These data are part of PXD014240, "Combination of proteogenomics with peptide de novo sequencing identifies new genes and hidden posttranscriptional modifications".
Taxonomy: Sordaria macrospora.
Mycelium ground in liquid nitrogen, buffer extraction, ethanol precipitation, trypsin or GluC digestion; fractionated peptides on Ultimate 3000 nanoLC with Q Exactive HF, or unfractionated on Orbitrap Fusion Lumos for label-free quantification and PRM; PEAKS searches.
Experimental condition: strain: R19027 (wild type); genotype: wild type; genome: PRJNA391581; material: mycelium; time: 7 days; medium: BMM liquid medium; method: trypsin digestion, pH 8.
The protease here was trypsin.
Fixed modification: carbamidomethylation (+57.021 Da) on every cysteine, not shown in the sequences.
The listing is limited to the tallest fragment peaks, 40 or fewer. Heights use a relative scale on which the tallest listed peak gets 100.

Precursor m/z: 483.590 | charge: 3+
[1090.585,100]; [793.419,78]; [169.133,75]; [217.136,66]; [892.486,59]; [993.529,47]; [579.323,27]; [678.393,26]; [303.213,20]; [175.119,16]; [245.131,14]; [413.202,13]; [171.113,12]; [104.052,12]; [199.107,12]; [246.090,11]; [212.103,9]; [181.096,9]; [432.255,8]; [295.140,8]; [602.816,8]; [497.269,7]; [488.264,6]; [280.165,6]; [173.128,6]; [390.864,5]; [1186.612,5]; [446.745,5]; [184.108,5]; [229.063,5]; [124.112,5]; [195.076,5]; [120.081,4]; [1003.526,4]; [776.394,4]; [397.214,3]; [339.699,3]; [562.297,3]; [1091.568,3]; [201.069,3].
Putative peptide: IMNPTVDVFEKR (confidence 99%)
Modified residues: none
Chemical formula: C64H105N17O19S
Calculated monoisotopic mass: 1447.7493 Da
Explained intensity: 83%
Bond coverage: 10 of 11
Protein: O-acetylhomoserine aminocarboxypropyltransferase (SMACR_02379, A0A8S8ZSU4)
Observed mass: 1447.748 Da
Stretches of unproven order: I1-M2
Fragment annotation: 175.119 is y1+, 303.213 is y2+, 432.255 is y3+, 579.323 is y4+, 678.393 is y5+, 339.699 is y5++, 793.419 is y6+, 397.214 is y6++, 892.486 is y7+, 446.745 is y7++, 993.529 is y8+, 497.269 is y8++, 1090.585 is y9+, 602.816 is y10++, 245.131 is b2+, 562.297 is y4-NH3+, 776.394 is y6-NH3+, 488.264 is y8-H2O++, 1186.612 is y10-H2O+, 217.136 is a2+, 171.113 is internal PT-CO, 181.096 is internal PT-H2O, 184.108 is internal NP-CO, 199.107 is internal PT, 212.103 is internal NP, 246.090 is internal MN, 413.202 is internal PTVD, 104.052 is imm M, 120.081 is imm F